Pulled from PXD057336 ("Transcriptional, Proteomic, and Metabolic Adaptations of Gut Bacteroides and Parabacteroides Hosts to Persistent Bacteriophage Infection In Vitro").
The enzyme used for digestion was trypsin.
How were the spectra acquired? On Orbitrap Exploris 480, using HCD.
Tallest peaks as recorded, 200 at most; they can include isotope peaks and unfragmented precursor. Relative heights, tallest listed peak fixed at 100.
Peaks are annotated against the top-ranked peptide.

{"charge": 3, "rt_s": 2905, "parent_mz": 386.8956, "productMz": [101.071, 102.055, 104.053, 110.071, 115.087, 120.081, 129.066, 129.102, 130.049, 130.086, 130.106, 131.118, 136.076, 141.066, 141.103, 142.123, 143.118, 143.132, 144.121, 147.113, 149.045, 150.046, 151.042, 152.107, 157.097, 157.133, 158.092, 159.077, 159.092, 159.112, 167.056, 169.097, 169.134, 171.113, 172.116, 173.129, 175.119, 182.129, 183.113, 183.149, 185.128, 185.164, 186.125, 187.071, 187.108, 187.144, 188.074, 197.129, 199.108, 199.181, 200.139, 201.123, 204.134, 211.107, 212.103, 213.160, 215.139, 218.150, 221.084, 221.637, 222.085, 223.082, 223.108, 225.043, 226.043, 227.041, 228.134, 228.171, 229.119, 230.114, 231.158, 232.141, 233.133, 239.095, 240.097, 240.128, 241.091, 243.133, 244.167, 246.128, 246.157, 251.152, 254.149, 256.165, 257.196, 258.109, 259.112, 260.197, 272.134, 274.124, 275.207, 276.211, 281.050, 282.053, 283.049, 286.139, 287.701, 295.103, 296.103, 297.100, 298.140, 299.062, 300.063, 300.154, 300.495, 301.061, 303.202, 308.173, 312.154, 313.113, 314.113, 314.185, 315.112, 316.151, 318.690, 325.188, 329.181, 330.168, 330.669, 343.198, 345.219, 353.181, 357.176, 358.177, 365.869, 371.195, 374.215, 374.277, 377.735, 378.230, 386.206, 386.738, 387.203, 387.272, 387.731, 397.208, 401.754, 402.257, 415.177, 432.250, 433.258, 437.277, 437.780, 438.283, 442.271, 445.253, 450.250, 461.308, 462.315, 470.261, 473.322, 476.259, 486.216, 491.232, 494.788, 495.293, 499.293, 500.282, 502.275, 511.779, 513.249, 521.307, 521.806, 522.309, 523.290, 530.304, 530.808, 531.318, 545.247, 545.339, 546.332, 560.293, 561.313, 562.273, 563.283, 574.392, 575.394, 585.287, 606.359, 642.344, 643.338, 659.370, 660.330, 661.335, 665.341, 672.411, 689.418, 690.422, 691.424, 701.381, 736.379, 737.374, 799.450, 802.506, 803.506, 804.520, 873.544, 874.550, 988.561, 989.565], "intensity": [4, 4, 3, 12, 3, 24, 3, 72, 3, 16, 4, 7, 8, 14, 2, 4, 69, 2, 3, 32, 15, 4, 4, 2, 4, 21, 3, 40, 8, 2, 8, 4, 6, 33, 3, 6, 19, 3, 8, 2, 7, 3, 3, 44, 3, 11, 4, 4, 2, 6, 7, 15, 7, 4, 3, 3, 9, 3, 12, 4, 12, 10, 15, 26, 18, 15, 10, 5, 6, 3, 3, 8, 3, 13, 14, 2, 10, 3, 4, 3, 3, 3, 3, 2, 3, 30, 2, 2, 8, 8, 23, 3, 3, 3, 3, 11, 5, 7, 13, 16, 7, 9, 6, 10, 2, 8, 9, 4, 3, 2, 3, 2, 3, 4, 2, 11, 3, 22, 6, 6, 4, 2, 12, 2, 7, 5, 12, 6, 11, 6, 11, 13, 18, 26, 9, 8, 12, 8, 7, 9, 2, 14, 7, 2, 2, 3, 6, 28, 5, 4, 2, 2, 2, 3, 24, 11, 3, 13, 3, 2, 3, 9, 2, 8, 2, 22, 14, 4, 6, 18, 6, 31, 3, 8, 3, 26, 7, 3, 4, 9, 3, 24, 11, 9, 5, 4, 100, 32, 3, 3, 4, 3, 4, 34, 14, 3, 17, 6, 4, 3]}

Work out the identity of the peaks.
147.113 is y1 +K | 275.207 is y2 +K | 374.277 is y3 +V | 461.308 is y4 +S | 231.158 is y4^2 | 574.392 is y5 +L | 287.701 is y5^2 | 689.418 is y6 +D | 802.506 is y7 +I | 401.754 is y7^2 | 873.544 is y8 +A | 437.277 is y8^2 | 988.561 is y9 +D | 494.788 is y9^2 | 530.304 is y10^2 +A | 171.113 is b2 +VA | 286.139 is b3 +D | 357.176 is b4 +A | 470.261 is b5 +I | 585.287 is b6 +D | 129.102 is y1-18 | 130.086 is y1-17 | 257.196 is y2-18 | 143.118 is a2 | 329.181 is a4 | 258.109 is int. ADA | 298.140 is int. DLS-18 | 300.154 is int. DAI | 316.151 is int. DLS | 371.195 is int. ADAI | 130.106 is y1-18 iso1 | 144.121 is a2 iso1 | 172.116 is b2 iso1 | 259.112 is int. ADA iso1 | 276.211 is y2 iso1 | 358.177 is b4 iso1 | 402.257 is y7^2 iso1 | 437.780 is y8^2 iso1 | 438.283 is y8^2 iso2 | 462.315 is y4 iso1 | 495.293 is y9^2 iso1 | 530.808 is y10^2 iso1 | 575.394 is y5 iso1 | 690.422 is y6 iso1 | 691.424 is y6 iso2 | 803.506 is y7 iso1 | 874.550 is y8 iso1 | 989.565 is y9 iso1

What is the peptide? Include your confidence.
  VADAIDLSVKK, 0.99

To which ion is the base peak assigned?
mz=689.418; ion=y6; description=the last 6 residues (DLSVKK), charge 1+